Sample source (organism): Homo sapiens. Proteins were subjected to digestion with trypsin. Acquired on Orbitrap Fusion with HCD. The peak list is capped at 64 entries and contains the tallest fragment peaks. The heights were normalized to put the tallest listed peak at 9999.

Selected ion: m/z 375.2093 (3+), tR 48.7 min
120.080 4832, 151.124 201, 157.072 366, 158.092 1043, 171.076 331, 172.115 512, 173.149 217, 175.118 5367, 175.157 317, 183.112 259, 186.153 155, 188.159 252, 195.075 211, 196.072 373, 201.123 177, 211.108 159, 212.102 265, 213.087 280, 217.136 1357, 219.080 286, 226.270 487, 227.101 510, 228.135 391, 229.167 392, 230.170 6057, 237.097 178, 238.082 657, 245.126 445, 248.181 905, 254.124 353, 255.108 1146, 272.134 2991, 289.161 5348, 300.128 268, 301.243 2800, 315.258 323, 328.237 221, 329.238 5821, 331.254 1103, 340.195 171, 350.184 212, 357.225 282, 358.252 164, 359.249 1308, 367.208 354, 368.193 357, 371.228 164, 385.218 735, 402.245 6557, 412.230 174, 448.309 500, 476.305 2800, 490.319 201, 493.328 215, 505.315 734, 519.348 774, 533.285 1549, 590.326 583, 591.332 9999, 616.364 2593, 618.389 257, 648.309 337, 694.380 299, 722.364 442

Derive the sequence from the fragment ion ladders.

Since the precursor at m/z 375.2093 has charge 3+, its neutral mass is 1122.606 Da.

y ladder as read from the C-terminus, with water plus a proton (19.018) as the base:
y1 175.118: +156.100 = R
y2 289.161: +114.043 = N
y3 402.245: +113.084 = L/I
y4 533.285: +131.040 = M
y5 648.309: +115.024 = D
Subtract the last y ion from the whole peptide (MH+): 475.30 = a gap that fits F + V, after taking off the terminal +229.16 (order open)

Reading the b ions from the N-terminus, with a proton (1.007) as the start:
b1 329.238: +328.231 = V with the terminal +229.16
b2 476.305: +147.067 = F
b3 591.332: +115.027 = D

The peptide matched here is [TMT6plex]-VFDMLNR; its mass is calculated as 1122.606 Da. Note that the steps do not separate L from I.

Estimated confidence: 99%
Assigned peaks:
y1 175.118
y2 289.161
y3 402.245
y4 533.285
y5 648.309
b1 329.238
b2 476.305
b3 591.332
y1-NH3 158.092
y2-NH3 272.134
y3-NH3 385.218
a1 301.243
a2 448.309
int LN 228.135
F immonium 120.080
cleaved tag 230.170